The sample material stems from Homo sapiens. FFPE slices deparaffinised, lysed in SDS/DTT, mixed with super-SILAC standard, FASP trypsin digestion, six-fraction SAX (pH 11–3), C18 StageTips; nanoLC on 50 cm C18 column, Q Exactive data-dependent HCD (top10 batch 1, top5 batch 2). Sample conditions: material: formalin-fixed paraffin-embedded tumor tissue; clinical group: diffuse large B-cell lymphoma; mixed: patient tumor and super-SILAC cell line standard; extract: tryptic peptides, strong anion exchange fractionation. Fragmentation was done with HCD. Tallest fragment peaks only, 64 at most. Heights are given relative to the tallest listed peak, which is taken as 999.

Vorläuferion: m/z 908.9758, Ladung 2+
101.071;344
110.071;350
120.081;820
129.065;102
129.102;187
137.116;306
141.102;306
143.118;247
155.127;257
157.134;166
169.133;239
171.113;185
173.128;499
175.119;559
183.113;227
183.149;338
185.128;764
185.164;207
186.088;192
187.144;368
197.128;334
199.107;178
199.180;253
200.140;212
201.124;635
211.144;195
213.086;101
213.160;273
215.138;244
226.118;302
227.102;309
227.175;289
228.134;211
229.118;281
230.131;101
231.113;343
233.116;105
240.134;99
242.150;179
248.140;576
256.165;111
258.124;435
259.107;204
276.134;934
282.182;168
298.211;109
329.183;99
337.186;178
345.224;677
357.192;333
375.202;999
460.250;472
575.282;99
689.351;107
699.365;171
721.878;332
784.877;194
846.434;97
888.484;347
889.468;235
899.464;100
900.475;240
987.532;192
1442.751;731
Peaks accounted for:
y1 +R	175.119
y3 +GL	345.224
y4 +N[Deamidated]	460.250
y5 +D	575.282
y8 +SLL	888.484
y13	1442.751
y13++	721.878
b2 +QF	276.134
b3 +V	375.202
b2-H2O	258.124
b2-NH3	259.107
b3-H2O	357.192
a1	101.071
a2	248.140
internal GL-CO	143.118
internal VP-CO	169.133
internal GL	171.113
internal SL-CO	173.128
internal SL-H2O	183.113
internal VP	197.128
internal PE-CO	199.107
internal LL-CO	199.180
internal QV-CO	200.140
internal SL	201.124
internal PE	227.102
internal LL	227.175
internal QV	228.134
internal LD	229.118
internal TQV	329.183
Imm-F	120.081
Best hit: QFVPETQVSLLDN[Deamidated]GLR
Reliability: near certain, 99%
Calculated monoisotopic mass: 1815.9367 Da; Precursor error: +0.2 ppm; Precursor neutral mass: 1815.937 Da